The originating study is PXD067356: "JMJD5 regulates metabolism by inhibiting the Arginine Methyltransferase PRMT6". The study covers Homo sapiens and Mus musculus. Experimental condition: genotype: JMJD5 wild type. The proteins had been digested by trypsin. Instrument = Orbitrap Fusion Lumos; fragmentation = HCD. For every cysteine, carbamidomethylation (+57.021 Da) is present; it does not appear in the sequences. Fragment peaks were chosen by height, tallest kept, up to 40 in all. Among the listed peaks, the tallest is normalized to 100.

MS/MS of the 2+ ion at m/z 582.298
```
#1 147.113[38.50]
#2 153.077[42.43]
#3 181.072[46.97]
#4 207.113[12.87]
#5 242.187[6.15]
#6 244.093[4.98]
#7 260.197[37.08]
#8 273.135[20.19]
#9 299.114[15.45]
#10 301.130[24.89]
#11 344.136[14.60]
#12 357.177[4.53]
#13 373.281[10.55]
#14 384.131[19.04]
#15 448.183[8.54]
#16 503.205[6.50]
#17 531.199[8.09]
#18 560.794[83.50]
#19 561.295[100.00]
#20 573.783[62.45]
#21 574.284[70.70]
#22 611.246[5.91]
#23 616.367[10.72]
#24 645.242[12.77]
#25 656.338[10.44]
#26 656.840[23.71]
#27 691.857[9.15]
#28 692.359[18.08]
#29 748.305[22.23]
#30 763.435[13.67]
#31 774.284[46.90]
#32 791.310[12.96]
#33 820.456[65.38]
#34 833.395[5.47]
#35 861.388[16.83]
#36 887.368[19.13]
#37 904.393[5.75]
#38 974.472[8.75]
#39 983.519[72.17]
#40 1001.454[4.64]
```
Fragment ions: 147.113 y1 +K; 260.197 y2 +L; 373.281 y3 +I; 616.367 y5 +NE; 763.435 y6 +F; 820.456 y7 +G; 983.519 y8 +Y; 181.072 b1 +[Carbamyl]-H; 344.136 b2 +Y; 791.310 b6; 904.393 b7 +I; 242.187 y2-H2O; 645.242 b5-NH3; 774.284 b6-NH3; 887.368 b7-NH3; 153.077 a1; 573.783 precursor-NH3++; 244.093 int. NE; 357.177 int. NEI; 448.183 int. GFNE; 574.284 precursor-NH3++ iso1
Likeliest peptide: [Carbamyl]-HYGFNEILK
Match confidence: probable, 90%
Elemental formula: C54H78N14O15; Backbone bonds with an ion: 7 of 8; Neutral mass: 1162.581 Da